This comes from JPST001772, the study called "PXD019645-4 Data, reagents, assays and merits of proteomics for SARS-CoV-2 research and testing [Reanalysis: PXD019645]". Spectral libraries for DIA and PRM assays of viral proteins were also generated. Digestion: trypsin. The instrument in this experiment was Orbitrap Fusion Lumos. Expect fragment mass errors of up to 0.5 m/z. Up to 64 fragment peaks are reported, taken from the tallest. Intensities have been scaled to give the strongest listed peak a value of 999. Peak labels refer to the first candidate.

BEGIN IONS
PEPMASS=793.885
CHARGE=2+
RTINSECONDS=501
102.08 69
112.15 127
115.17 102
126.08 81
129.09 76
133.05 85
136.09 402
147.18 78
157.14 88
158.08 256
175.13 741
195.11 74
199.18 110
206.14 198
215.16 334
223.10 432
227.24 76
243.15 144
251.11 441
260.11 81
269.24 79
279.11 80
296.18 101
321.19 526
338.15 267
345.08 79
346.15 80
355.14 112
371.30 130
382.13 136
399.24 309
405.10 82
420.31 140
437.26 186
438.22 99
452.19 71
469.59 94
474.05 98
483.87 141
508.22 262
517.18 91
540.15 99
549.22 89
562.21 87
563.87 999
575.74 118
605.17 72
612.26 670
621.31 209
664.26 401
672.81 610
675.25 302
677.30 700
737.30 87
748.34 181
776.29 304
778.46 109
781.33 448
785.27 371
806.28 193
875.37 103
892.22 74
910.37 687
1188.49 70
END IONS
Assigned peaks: 175.13 is y1 +R, 338.15 is y2 +Y, 437.26 is y3 +V, 508.22 is y4 +A, 621.31 is y5 +L, 781.33 is y6 +C[Carbamidomethyl], 910.37 is y7 +E, 1188.49 is y9 +YD, 672.81 is y10(2+) +R, 737.30 is y11(2+) +E, 243.15 is b2 +LE, 399.24 is b3 +R, 562.21 is b4 +Y, 677.30 is b5 +D, 806.28 is b6 +E, 483.87 is b7(2+) +C[Carbamidomethyl], 575.74 is b9(2+) +LA, 157.14 is y1-H2O, 158.08 is y1-NH3, 382.13 is b3-NH3, 215.16 is a2, 371.30 is a3, 785.27 is precursor-H2O(2+), 136.09 is imm. Y
Top hit: LERYDEC[Carbamidomethyl]LAVYR 99%
PTMs: carbamidomethylation on C7; Bond coverage: 11 of 11; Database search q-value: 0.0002; Stretches of unproven order: none